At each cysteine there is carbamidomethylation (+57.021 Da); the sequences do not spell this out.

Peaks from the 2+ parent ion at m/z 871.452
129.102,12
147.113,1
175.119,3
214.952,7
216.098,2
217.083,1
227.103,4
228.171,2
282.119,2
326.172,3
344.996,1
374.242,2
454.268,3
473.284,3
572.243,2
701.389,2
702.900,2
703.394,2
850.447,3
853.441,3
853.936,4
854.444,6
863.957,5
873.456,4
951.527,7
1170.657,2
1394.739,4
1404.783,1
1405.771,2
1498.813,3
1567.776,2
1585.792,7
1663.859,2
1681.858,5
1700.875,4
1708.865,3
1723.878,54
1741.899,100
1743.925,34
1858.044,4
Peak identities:
m/z 175.119: y1
m/z 216.098: a2
m/z 572.243: b5
m/z 701.389: y6
m/z 1170.657: y10
m/z 1498.813: y13
m/z 1567.776: b14
m/z 1741.899: parent
Potential peptides: {"NEGRDLAREGNEIIR": "90%"}
PTMs: none; Chemical formula: C70H120N26O26; Monoisotopic mass: 1740.8867 Da; Matched intensity: 37%; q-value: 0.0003; Neutral mass: 1740.889 Da; Order not fixed by the main ion series: N1-E2, G3-D5, L6-E9, G10-I14

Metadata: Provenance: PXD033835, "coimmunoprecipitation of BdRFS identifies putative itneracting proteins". Derived from Brachypodium distachyon. Recorded for this sample: material: leaf; health: healthy; extract: co-immunoprecipitation eluate, in-gel trypsin digest. Proteins were proteolysed with trypsin. Acquired on Q Exactive HF. Peaks come from MaxQuant's processed lists, in which most multiply charged fragments are given as 1+.